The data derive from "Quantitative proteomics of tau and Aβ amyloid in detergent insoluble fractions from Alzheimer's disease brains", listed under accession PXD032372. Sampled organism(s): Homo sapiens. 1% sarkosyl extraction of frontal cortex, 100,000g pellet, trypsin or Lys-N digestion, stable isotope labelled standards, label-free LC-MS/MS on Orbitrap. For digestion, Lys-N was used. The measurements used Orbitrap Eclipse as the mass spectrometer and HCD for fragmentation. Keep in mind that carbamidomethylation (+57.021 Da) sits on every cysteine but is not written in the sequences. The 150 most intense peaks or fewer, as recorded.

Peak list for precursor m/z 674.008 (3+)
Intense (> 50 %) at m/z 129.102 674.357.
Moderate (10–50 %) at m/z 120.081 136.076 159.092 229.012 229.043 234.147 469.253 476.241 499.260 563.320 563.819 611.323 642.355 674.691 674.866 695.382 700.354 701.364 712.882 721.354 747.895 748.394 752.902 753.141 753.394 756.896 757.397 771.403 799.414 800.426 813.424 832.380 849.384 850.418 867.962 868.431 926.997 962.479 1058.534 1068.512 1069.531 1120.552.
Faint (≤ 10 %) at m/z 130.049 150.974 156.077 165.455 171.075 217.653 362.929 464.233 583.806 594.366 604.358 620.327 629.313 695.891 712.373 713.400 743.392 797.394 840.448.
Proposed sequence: KELEEAVTSALQQETEKS
P(correct): 90%
Chemical formula: C84H142N22O35; Calculated mass: 2019.0008 Da; Protein: Microtubule-actin cross-linking factor 1, isoforms 1/2/3/4/5 (MACF1, Q9UPN3); Order taken from the database: K1-E5, S9-A10, Q12-E14, T15-E16, K17-S18
Ion assignments:
234.147  y2
464.233  y4
629.313  b5
700.354  b6
701.364  b6 13C
799.414  b7
832.380  y7-NH3
849.384  y7
962.479  y8
1058.534  b10
1120.552  y10